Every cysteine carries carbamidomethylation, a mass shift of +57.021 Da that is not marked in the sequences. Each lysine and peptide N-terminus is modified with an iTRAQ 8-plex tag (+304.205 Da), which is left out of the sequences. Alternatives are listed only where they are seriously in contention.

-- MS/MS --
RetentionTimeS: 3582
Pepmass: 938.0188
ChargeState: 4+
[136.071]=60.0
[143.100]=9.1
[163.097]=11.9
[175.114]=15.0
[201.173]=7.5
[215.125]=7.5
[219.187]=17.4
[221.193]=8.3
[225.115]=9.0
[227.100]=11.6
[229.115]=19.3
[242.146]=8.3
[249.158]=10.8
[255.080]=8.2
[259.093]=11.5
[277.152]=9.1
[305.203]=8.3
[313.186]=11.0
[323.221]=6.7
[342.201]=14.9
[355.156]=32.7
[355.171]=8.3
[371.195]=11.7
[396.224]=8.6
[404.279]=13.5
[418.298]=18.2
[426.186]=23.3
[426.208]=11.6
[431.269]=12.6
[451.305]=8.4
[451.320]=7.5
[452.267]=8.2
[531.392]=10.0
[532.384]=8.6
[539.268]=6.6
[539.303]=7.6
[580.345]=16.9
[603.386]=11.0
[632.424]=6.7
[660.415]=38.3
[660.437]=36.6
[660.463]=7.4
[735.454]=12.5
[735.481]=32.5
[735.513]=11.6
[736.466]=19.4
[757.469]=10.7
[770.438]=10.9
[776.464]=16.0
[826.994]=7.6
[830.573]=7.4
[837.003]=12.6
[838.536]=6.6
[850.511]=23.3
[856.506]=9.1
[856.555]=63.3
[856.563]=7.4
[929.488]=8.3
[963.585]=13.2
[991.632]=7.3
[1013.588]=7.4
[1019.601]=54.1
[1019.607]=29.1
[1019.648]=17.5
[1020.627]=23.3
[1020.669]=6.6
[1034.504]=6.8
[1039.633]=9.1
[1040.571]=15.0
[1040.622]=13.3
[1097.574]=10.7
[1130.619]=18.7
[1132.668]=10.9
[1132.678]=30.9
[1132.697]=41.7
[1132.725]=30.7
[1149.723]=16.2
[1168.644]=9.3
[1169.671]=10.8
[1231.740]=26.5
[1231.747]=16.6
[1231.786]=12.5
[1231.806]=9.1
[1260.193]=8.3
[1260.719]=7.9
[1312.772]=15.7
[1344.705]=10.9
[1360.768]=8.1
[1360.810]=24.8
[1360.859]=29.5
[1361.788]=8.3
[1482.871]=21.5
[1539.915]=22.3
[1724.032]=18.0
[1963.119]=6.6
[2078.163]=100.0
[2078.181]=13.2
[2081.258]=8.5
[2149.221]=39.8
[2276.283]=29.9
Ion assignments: 735.481 (y3) | 2276.283 (y18) | 418.298 (b1) | 660.415 (b3) | 757.469 (b4) | 856.555 (b5) | 1019.607 (b6) | 1132.697 (b7) | 1231.747 (b8) | 1360.810 (b9) | 1963.119 (y15-NH3) | 838.536 (b5-H2O) | 632.424 (a3)
Best hit: LLEPVYLVEIQAPEQALGGIYSVLNQKR, probability 0.90
PTMs: only the fixed ones | Elemental formula: C158[13C]14H282N42[15N]2O48 | Monoisotopic mass: 3748.1389 Da | Bond coverage: 10 of 27 | Order not shown by the fragments: L2-E3, Q11-N25, Q26-R28

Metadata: Source species: Arachis hypogaea. Sample details: run type: fraction series; material: shell; extract: high-pH reversed-phase peptide fraction; itraq channels: mixed treatment conditions. Digested with trypsin. The spectra were recorded on TripleTOF 5600.